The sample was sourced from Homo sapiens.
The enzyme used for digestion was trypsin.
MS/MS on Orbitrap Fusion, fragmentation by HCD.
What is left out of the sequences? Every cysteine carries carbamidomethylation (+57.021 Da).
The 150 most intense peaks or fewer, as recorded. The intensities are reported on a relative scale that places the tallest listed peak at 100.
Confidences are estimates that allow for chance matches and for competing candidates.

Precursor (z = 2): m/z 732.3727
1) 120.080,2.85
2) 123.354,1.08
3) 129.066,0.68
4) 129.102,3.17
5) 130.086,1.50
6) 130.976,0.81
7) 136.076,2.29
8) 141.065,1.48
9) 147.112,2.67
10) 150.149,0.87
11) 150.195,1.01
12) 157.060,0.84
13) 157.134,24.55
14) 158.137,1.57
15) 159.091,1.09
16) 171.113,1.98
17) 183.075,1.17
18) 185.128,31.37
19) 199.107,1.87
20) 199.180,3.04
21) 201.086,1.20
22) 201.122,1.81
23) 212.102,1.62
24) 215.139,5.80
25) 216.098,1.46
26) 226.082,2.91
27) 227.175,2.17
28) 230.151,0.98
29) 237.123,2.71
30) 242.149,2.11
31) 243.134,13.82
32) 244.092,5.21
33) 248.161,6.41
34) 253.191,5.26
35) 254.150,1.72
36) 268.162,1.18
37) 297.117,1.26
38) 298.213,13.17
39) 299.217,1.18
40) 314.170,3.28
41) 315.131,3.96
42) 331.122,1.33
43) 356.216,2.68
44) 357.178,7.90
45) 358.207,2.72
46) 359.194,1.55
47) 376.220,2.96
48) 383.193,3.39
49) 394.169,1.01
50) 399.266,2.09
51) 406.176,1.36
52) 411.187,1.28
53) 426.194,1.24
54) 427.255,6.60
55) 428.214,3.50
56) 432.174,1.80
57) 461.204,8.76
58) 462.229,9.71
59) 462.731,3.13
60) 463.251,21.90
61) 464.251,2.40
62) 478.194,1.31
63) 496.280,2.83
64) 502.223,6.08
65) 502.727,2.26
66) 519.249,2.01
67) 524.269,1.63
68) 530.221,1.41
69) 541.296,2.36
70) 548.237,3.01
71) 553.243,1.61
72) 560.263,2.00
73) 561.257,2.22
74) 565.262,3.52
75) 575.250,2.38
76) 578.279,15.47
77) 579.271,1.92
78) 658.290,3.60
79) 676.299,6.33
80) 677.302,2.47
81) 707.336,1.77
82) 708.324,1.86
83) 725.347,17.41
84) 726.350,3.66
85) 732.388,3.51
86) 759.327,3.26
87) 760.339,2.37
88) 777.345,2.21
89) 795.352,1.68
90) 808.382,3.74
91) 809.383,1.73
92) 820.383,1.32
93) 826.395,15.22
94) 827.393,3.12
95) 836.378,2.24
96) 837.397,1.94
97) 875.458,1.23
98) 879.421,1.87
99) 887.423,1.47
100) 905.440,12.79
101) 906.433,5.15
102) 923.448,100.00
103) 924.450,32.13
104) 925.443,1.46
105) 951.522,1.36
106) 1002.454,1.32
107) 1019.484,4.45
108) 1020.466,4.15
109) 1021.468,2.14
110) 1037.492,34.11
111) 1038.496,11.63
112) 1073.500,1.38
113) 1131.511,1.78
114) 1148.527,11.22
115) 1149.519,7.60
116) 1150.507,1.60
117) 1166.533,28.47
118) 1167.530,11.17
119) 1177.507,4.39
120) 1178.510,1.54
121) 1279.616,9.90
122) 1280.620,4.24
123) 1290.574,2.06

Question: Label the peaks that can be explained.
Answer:
120.080 → imm(F)
129.102 → y1-H2O
130.086 → y1-NH3
147.112 → y1
157.134 → a2
158.137 → a2 iso1
171.113 → PT-CO internal
185.128 → b2
199.107 → PT internal
199.180 → LI-CO internal
212.102 → NP internal
215.139 → IE-CO internal
216.098 → SQ internal
226.082 → EN-H2O internal
227.175 → LI internal
230.151 → y2-H2O
243.134 → IE internal
244.092 → EN internal
248.161 → y2
298.213 → b3
299.217 → b3 iso1
356.216 → LIE internal
357.178 → IEN internal
358.207 → y3-H2O
359.194 → y3-NH3
376.220 → y3
427.255 → b4
432.174 → DSQT internal
461.204 → PTFD internal
462.229 → y8(2+)
462.731 → y8(2+) iso1
463.251 → y4
464.251 → y4 iso1
478.194 → FDSQ internal
519.249 → y9(2+)
524.269 → b5-NH3
541.296 → b5
548.237 → PTFDS internal
560.263 → y5-H2O
561.257 → y5-NH3
578.279 → y5
676.299 → PTFDSQ internal
677.302 → PTFDSQ internal iso1
707.336 → y6-H2O
708.324 → y6-NH3
725.347 → y6
726.350 → y6 iso1
808.382 → y7-H2O
809.383 → y7-H2O iso1
826.395 → y7
827.393 → y7 iso1
905.440 → y8-H2O
923.448 → y8
924.450 → y8 iso1
1019.484 → y9-H2O
1020.466 → y9-NH3
1021.468 → y9-NH3 iso1
1037.492 → y9
1038.496 → y9 iso1
1148.527 → y10-H2O
1166.533 → y10
1167.530 → y10 iso1
1279.616 → y11
1280.620 → y11 iso1

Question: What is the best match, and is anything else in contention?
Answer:
  ALIENPTFDSQTK (confidence 99%)

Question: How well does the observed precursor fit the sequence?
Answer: The theoretical value, m/z 732.3725, yields a relative error of +0.3 ppm.

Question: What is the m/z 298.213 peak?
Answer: The ion b3 gives the peak at m/z 298.213; it corresponds to the first 3 residues (ALI), charge 1+.

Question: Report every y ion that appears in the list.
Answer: y1, y2, y3, y4, y5, y6, y7, y8, y9, y10 and y11.

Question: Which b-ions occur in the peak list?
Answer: b2, b3, b4 and b5.